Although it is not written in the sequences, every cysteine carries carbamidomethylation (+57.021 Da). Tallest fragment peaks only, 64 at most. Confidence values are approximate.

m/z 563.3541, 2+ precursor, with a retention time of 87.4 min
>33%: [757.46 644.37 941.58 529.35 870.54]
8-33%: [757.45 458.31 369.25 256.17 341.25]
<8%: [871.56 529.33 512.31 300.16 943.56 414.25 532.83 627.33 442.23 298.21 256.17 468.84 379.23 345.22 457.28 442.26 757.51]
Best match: ALALIDALVAR, high
Modified residues: none
Error: +1.7 ppm
Intensity explained: 85%
Bond coverage: 7 of 10
Precursor neutral mass: 1124.694 Da
Order not fixed by the main ion series: A1-L2, V9-R11
Peak annotations:
mz,ion
256.17,b3
298.21,internal LAL
300.16,internal IDA
341.25,a4
345.22,y3
369.25,b4
379.23,y7^2
458.31,y4
512.31,y5-NH3
529.35,y5
644.37,y6
757.46,y7
870.54,y8
941.58,y9

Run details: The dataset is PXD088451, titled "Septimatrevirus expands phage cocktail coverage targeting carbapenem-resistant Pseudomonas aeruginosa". The protease here was trypsin. Instrument | timsTOF HT.